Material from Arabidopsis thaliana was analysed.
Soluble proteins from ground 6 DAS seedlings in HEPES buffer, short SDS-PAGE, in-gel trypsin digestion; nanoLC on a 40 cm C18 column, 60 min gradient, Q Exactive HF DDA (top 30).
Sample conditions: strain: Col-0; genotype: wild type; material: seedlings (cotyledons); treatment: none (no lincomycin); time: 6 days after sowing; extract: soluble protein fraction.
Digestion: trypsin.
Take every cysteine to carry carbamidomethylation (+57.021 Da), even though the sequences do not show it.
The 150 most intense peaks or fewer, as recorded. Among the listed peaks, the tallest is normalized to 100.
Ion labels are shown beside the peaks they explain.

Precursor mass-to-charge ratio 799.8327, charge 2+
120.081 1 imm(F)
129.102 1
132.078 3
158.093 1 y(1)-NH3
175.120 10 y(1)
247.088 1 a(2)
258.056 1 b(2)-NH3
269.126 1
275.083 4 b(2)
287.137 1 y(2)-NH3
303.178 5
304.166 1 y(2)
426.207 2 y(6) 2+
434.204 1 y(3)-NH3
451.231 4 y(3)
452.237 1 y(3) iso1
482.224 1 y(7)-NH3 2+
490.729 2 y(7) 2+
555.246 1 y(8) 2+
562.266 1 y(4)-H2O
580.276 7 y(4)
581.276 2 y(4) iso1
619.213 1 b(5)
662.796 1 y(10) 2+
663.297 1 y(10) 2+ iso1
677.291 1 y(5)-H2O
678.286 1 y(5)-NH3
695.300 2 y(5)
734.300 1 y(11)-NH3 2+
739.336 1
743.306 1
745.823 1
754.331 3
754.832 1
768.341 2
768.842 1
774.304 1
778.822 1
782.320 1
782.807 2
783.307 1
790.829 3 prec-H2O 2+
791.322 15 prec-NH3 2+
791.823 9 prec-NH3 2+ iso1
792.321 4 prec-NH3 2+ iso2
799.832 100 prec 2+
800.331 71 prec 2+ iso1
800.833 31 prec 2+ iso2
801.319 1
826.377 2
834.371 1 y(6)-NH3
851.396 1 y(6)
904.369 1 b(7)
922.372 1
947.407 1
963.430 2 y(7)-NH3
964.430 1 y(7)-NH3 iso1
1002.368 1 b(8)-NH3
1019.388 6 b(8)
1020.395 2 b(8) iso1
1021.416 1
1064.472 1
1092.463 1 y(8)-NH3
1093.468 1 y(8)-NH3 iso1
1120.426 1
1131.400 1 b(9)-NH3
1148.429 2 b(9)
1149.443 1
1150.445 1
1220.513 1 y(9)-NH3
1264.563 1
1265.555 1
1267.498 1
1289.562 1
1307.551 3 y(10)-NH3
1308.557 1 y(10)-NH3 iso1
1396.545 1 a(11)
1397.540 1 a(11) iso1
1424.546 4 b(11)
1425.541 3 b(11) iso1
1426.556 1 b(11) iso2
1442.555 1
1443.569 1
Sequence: NCSQEERDEFER
Match probability: 99%
Molecular formula: C62H95N21O27S
Calculated mass: 1597.6427 Da
Intensity explained: 91%
Cleavages seen: 9 of 11
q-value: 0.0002
Precursor neutral mass: 1597.651 Da
Order not fixed by the main ion series: N1-C2, S3-Q4